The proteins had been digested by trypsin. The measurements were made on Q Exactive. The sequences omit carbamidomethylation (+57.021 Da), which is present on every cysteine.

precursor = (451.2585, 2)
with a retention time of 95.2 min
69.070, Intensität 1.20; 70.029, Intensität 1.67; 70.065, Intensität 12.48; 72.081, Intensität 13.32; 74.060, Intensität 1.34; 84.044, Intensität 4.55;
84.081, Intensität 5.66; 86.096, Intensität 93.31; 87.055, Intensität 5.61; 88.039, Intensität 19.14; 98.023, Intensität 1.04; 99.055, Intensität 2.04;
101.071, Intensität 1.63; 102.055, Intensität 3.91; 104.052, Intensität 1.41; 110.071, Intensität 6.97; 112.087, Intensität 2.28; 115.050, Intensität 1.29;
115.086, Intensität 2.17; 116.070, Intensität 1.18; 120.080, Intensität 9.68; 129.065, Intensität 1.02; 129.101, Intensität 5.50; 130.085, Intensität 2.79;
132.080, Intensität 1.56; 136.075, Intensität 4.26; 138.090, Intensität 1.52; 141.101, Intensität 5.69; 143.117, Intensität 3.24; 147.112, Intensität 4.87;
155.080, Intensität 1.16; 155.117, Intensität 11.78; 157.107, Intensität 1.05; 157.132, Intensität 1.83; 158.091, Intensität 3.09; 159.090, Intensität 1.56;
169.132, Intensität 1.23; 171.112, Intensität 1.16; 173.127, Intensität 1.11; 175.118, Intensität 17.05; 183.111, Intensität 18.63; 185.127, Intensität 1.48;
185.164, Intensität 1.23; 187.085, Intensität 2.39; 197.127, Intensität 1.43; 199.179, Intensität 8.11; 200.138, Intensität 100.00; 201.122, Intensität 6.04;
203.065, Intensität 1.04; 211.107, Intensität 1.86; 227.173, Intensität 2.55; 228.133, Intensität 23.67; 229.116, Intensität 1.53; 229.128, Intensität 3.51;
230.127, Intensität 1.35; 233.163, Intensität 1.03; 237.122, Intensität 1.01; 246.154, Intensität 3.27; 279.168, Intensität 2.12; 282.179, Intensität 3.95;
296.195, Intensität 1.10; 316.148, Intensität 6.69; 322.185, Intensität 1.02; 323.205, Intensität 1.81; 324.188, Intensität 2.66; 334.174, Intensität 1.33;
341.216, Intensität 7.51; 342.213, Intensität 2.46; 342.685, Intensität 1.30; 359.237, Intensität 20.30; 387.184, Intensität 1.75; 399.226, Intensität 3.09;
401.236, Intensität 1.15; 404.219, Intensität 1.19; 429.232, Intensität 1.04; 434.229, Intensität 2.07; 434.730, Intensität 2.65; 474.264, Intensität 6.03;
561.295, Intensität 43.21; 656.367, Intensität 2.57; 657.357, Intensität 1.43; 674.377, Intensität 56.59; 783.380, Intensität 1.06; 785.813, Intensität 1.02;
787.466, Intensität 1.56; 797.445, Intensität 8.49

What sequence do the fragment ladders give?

The precursor at m/z 451.2585 with charge 2+ has a neutral mass of 900.502 Da.

y ions, from the C-terminus, starting at water plus a proton (19.018):
y1 175.118: +156.100 = R
y2 246.154: +71.036 = A
y3 359.237: +113.083 = L/I
y4 474.264: +115.027 = D
y5 561.295: +87.031 = S
y6 674.377: +113.082 = L/I
y7 787.466: +113.089 = L/I
From the last y ion to the whole peptide (MH+): 114.04 = N

b series | from N-terminus | start H+ (1.007):
b2 228.133: +227.126 = a gap that fits A + R, or L/I + N, or Q + V (order open)
b3 341.216: +113.083 = L/I

The match is NLLSDLAR (calculated mass 900.503 Da). These steps cannot tell L from I.

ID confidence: 99%
Fragment assignments: 86.096: L/I immonium; 87.055: a1; 88.039: D immonium; 112.087: R-17 immonium; 157.107: y1-18; 157.132: internal-LA-28; 158.091: y1-17; 173.127: internal-LS-28; 175.118: y1; 183.111: internal-LS-18; 185.127: internal-LA; 199.179: internal-LL-28; 200.138: a2; 201.122: internal-LS; 203.065: internal-SD; 211.107: b2-17; 227.173: internal-LL; 228.133: b2; 229.116: internal-DL; 229.128: y2-17; 246.154: y2; 316.148: internal-LSD; 323.205: b3-18; 324.188: b3-17; 341.216: b3; 342.213: y3-17; 359.237: y3; 387.184: internal-SDLA; 429.232: internal-LLSD; 474.264: y4; 561.295: y5; 657.357: y6-17; 674.377: y6; 787.466: y7